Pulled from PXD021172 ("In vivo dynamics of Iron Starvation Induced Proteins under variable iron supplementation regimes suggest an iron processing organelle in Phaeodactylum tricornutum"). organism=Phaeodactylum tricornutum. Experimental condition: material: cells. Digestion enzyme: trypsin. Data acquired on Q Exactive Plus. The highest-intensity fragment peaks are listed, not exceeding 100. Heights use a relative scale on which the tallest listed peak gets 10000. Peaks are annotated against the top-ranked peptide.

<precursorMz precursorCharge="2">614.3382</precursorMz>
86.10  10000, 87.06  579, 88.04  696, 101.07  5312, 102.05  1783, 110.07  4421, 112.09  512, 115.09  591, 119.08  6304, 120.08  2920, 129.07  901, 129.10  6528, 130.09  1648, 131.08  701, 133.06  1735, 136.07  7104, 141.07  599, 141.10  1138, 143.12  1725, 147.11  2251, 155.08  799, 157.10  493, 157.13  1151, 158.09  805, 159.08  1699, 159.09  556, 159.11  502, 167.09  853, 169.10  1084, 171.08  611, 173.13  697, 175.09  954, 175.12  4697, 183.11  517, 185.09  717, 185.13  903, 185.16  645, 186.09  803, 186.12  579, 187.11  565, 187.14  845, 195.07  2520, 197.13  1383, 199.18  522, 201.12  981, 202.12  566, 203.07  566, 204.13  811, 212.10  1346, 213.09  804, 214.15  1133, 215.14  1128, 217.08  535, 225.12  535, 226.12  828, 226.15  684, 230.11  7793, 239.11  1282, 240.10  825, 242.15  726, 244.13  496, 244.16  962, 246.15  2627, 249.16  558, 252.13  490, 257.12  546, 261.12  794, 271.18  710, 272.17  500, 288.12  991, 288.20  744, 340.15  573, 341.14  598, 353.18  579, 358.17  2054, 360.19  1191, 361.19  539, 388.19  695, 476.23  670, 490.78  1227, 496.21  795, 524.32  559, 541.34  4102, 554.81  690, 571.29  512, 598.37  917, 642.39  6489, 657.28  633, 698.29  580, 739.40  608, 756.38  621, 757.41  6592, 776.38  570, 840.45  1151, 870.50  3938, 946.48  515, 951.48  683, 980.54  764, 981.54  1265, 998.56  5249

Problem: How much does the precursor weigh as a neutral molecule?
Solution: 1226.662 Da, obtained as 2 × (m/z − 1.00728).

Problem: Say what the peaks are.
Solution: y1 +R = 175.12; y2 +I = 288.20; y5 +PGV = 541.34; y5²⁺ = 271.18; y6 +T = 642.39; y7 +D = 757.41; y8 +I = 870.50; y9 +Q = 998.56; b2 +TQ = 230.11; b3 +Q = 358.17; y1-NH3 = 158.09; y5-NH3 = 524.32; y7-H2O = 739.40; y9-H2O = 980.54; y9-NH3 = 981.54; y9-H2O²⁺ = 490.78; y10-H2O²⁺ = 554.81; b2-H2O = 212.10; b2-NH3 = 213.09; b3-NH3 = 341.14; a2 = 202.12; immonium L/I = 86.10; immonium D = 88.04; immonium Q = 101.07; immonium R-NH3 = 112.09

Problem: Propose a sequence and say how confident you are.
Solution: TQQIDTPGVIR (confidence 0.99)

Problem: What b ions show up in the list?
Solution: b2 and b3.